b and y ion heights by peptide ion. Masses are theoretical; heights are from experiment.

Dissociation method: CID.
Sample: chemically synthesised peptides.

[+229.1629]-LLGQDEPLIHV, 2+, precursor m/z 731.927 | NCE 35
```text
mz: 255.145, intensity: 200, assignment: y2
mz: 343.254, intensity: 60, assignment: b1
mz: 368.229, intensity: 40, assignment: y3
mz: 456.338, intensity: 40, assignment: b2
mz: 475.751, intensity: 10, assignment: y8 2+
mz: 513.360, intensity: 20, assignment: b3
mz: 560.803, intensity: 20, assignment: y10 2+
mz: 578.366, intensity: 150, assignment: y5
mz: 641.418, intensity: 50, assignment: b4
mz: 673.388, intensity: 1000, assignment: b10 2+
mz: 707.409, intensity: 130, assignment: y6
mz: 756.445, intensity: 340, assignment: b5
mz: 885.488, intensity: 340, assignment: b6
mz: 982.541, intensity: 20, assignment: b7
mz: 1007.516, intensity: 30, assignment: y9
mz: 1095.625, intensity: 280, assignment: b8
mz: 1120.600, intensity: 60, assignment: y10
mz: 1208.709, intensity: 790, assignment: b9
```

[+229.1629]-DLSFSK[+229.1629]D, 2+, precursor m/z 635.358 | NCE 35
```text
mz: 345.197, intensity: 530, assignment: b1
mz: 458.281, intensity: 230, assignment: b2
mz: 463.263, intensity: 10, assignment: y6 2+
mz: 491.303, intensity: 130, assignment: y2
mz: 545.313, intensity: 200, assignment: b3
mz: 568.839, intensity: 1000, assignment: b6 2+
mz: 578.335, intensity: 660, assignment: y3
mz: 692.382, intensity: 120, assignment: b4
mz: 725.403, intensity: 250, assignment: y4
mz: 779.414, intensity: 80, assignment: b5
mz: 812.435, intensity: 430, assignment: y5
mz: 925.519, intensity: 450, assignment: y6
```

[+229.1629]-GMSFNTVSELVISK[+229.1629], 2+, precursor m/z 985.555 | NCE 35
```text
mz: 287.192, intensity: 50, assignment: b1
mz: 376.276, intensity: 360, assignment: y1
mz: 418.232, intensity: 190, assignment: b2
mz: 463.308, intensity: 1000, assignment: y2
mz: 505.264, intensity: 230, assignment: b3
mz: 576.392, intensity: 960, assignment: y3
mz: 602.871, intensity: 10, assignment: y9 2+
mz: 652.333, intensity: 310, assignment: b4
mz: 675.460, intensity: 610, assignment: y4
mz: 733.427, intensity: 20, assignment: y11 2+
mz: 766.376, intensity: 510, assignment: b5
mz: 788.544, intensity: 570, assignment: y5
mz: 842.463, intensity: 20, assignment: y13 2+
mz: 867.423, intensity: 620, assignment: b6
mz: 917.587, intensity: 320, assignment: y6
mz: 966.492, intensity: 790, assignment: b7
mz: 1004.619, intensity: 970, assignment: y7
mz: 1053.524, intensity: 270, assignment: b8
mz: 1103.687, intensity: 360, assignment: y8
mz: 1182.566, intensity: 660, assignment: b9
mz: 1204.735, intensity: 360, assignment: y9
mz: 1295.650, intensity: 660, assignment: b10
mz: 1318.778, intensity: 380, assignment: y10
mz: 1394.719, intensity: 960, assignment: b11
mz: 1465.846, intensity: 110, assignment: y11
mz: 1507.803, intensity: 610, assignment: b12
mz: 1552.878, intensity: 200, assignment: y12
mz: 1594.835, intensity: 150, assignment: b13
mz: 1683.919, intensity: 40, assignment: y13
```

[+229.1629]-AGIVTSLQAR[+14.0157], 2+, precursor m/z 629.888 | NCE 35
```text
mz: 189.135, intensity: 90, assignment: y1
mz: 260.172, intensity: 30, assignment: y2
mz: 301.207, intensity: 260, assignment: b1
mz: 358.229, intensity: 340, assignment: b2
mz: 388.230, intensity: 40, assignment: y3
mz: 471.313, intensity: 790, assignment: b3
mz: 501.314, intensity: 60, assignment: y4
mz: 570.381, intensity: 610, assignment: b4
mz: 588.346, intensity: 190, assignment: y5
mz: 671.429, intensity: 320, assignment: b5
mz: 689.394, intensity: 540, assignment: y6
mz: 758.461, intensity: 440, assignment: b6
mz: 788.462, intensity: 1000, assignment: y7
mz: 871.545, intensity: 310, assignment: b7
mz: 901.547, intensity: 190, assignment: y8
mz: 958.568, intensity: 930, assignment: y9
mz: 999.604, intensity: 530, assignment: b8
mz: 1070.641, intensity: 530, assignment: b9
```

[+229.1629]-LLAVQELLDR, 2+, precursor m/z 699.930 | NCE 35
```text
mz: 290.146, intensity: 40, assignment: y2
mz: 343.254, intensity: 580, assignment: b1
mz: 387.211, intensity: 10, assignment: y6 2+
mz: 403.230, intensity: 50, assignment: y3
mz: 456.338, intensity: 510, assignment: b2
mz: 516.314, intensity: 640, assignment: y4
mz: 527.375, intensity: 610, assignment: b3
mz: 528.806, intensity: 90, assignment: y9 2+
mz: 626.444, intensity: 530, assignment: b4
mz: 645.357, intensity: 120, assignment: y5
mz: 754.502, intensity: 320, assignment: b5
mz: 773.415, intensity: 240, assignment: y6
mz: 872.484, intensity: 360, assignment: y7
mz: 883.545, intensity: 860, assignment: b6
mz: 943.521, intensity: 730, assignment: y8
mz: 996.629, intensity: 360, assignment: b7
mz: 1056.605, intensity: 980, assignment: y9
mz: 1109.713, intensity: 170, assignment: b8
mz: 1224.740, intensity: 1000, assignment: b9
```

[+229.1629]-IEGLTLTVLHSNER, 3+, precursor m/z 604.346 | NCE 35
```text
mz: 175.119, intensity: 20, assignment: y1
mz: 304.162, intensity: 20, assignment: y2
mz: 321.651, intensity: 170, assignment: y5 2+
mz: 343.254, intensity: 20, assignment: b1
mz: 378.193, intensity: 110, assignment: y6 2+
mz: 418.204, intensity: 70, assignment: y3
mz: 427.728, intensity: 40, assignment: y7 2+
mz: 472.297, intensity: 40, assignment: b2
mz: 478.251, intensity: 90, assignment: y8 2+
mz: 505.237, intensity: 460, assignment: y4
mz: 529.318, intensity: 60, assignment: b3
mz: 534.793, intensity: 30, assignment: y9 2+
mz: 585.317, intensity: 60, assignment: y10 2+
mz: 641.859, intensity: 20, assignment: y11 2+
mz: 642.402, intensity: 1000, assignment: b4
mz: 653.900, intensity: 150, assignment: b10 2+
mz: 670.370, intensity: 10, assignment: y12 2+
mz: 697.416, intensity: 80, assignment: b11 2+
mz: 734.891, intensity: 20, assignment: y13 2+
mz: 743.450, intensity: 270, assignment: b5
mz: 754.438, intensity: 70, assignment: b12 2+
mz: 755.379, intensity: 520, assignment: y6
mz: 818.959, intensity: 160, assignment: b13 2+
mz: 854.448, intensity: 160, assignment: y7
mz: 856.534, intensity: 130, assignment: b6
mz: 955.496, intensity: 120, assignment: y8
mz: 957.582, intensity: 120, assignment: b7
mz: 1056.650, intensity: 60, assignment: b8
mz: 1068.580, intensity: 10, assignment: y9
mz: 1169.627, intensity: 100, assignment: y10
```

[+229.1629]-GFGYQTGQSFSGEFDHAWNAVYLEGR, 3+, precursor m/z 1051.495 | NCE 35
```text
mz: 474.267, intensity: 20, assignment: y4
mz: 491.282, intensity: 20, assignment: b3
mz: 637.330, intensity: 40, assignment: y5
mz: 654.345, intensity: 20, assignment: b4
mz: 658.331, intensity: 30, assignment: y11 2+
mz: 715.844, intensity: 10, assignment: y12 2+
mz: 736.399, intensity: 30, assignment: y6
mz: 782.403, intensity: 40, assignment: b5
mz: 789.378, intensity: 30, assignment: y13 2+
mz: 807.436, intensity: 50, assignment: y7
mz: 853.900, intensity: 10, assignment: y14 2+
mz: 882.410, intensity: 30, assignment: y15 2+
mz: 883.451, intensity: 40, assignment: b6
mz: 921.479, intensity: 70, assignment: y8
mz: 925.926, intensity: 30, assignment: y16 2+
mz: 940.473, intensity: 30, assignment: b7
mz: 987.945, intensity: 1000, assignment: b16 2+
mz: 999.461, intensity: 40, assignment: y17 2+
mz: 1023.463, intensity: 110, assignment: b17 2+
mz: 1042.977, intensity: 20, assignment: y18 2+
mz: 1068.531, intensity: 40, assignment: b8
mz: 1107.558, intensity: 120, assignment: y9
mz: 1116.503, intensity: 30, assignment: b18 2+
mz: 1135.517, intensity: 30, assignment: y20 2+
mz: 1155.563, intensity: 30, assignment: b9
mz: 1173.524, intensity: 50, assignment: b19 2+
mz: 1178.595, intensity: 90, assignment: y10
mz: 1186.041, intensity: 10, assignment: y21 2+
mz: 1209.043, intensity: 70, assignment: b20 2+
mz: 1250.070, intensity: 20, assignment: y22 2+
mz: 1258.577, intensity: 50, assignment: b21 2+
mz: 1302.632, intensity: 20, assignment: b10
mz: 1315.654, intensity: 30, assignment: y11
mz: 1331.601, intensity: 20, assignment: y23 2+
mz: 1340.109, intensity: 20, assignment: b22 2+
mz: 1360.112, intensity: 10, assignment: y24 2+
mz: 1389.664, intensity: 30, assignment: b11
mz: 1396.651, intensity: 20, assignment: b23 2+
mz: 1430.681, intensity: 20, assignment: y12
mz: 1446.685, intensity: 10, assignment: b12
mz: 1461.172, intensity: 20, assignment: b24 2+
mz: 1489.683, intensity: 20, assignment: b25 2+
mz: 1575.728, intensity: 20, assignment: b13
mz: 1577.750, intensity: 20, assignment: y13
mz: 1837.823, intensity: 30, assignment: b15
```

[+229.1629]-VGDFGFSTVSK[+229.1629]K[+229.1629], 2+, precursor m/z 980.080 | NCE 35
```text
mz: 329.239, intensity: 50, assignment: b1
mz: 376.276, intensity: 70, assignment: y1
mz: 386.260, intensity: 50, assignment: b2
mz: 501.287, intensity: 800, assignment: b3
mz: 554.361, intensity: 30, assignment: y6 2+
mz: 627.895, intensity: 20, assignment: y7 2+
mz: 648.355, intensity: 90, assignment: b4
mz: 656.405, intensity: 50, assignment: y8 2+
mz: 705.377, intensity: 80, assignment: b5
mz: 729.940, intensity: 690, assignment: y9 2+
mz: 733.534, intensity: 110, assignment: y2
mz: 787.453, intensity: 30, assignment: y10 2+
mz: 792.445, intensity: 110, assignment: b11 2+
mz: 815.964, intensity: 140, assignment: y11 2+
mz: 820.566, intensity: 300, assignment: y3
mz: 852.445, intensity: 120, assignment: b6
mz: 919.634, intensity: 110, assignment: y4
mz: 939.477, intensity: 70, assignment: b7
mz: 1020.682, intensity: 110, assignment: y5
mz: 1040.525, intensity: 70, assignment: b8
mz: 1107.714, intensity: 230, assignment: y6
mz: 1139.593, intensity: 110, assignment: b9
mz: 1226.625, intensity: 50, assignment: b10
mz: 1254.782, intensity: 80, assignment: y7
mz: 1311.804, intensity: 160, assignment: y8
mz: 1458.872, intensity: 1000, assignment: y9
mz: 1573.899, intensity: 60, assignment: y10
mz: 1583.883, intensity: 80, assignment: b11
mz: 1630.921, intensity: 220, assignment: y11
```

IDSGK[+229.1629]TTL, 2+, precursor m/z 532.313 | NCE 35
```text
mz: 229.118, intensity: 50, assignment: b2
mz: 233.150, intensity: 70, assignment: y2
mz: 316.150, intensity: 60, assignment: b3
mz: 334.197, intensity: 90, assignment: y3
mz: 365.718, intensity: 30, assignment: b5 2+
mz: 373.172, intensity: 20, assignment: b4
mz: 374.742, intensity: 10, assignment: y5 2+
mz: 416.242, intensity: 80, assignment: b6 2+
mz: 418.258, intensity: 640, assignment: y6 2+
mz: 466.766, intensity: 1000, assignment: b7 2+
mz: 475.771, intensity: 260, assignment: y7 2+
mz: 691.455, intensity: 60, assignment: y4
mz: 730.430, intensity: 200, assignment: b5
mz: 748.477, intensity: 80, assignment: y5
mz: 831.477, intensity: 180, assignment: b6
mz: 835.509, intensity: 160, assignment: y6
mz: 932.525, intensity: 20, assignment: b7
mz: 950.536, intensity: 20, assignment: y7
```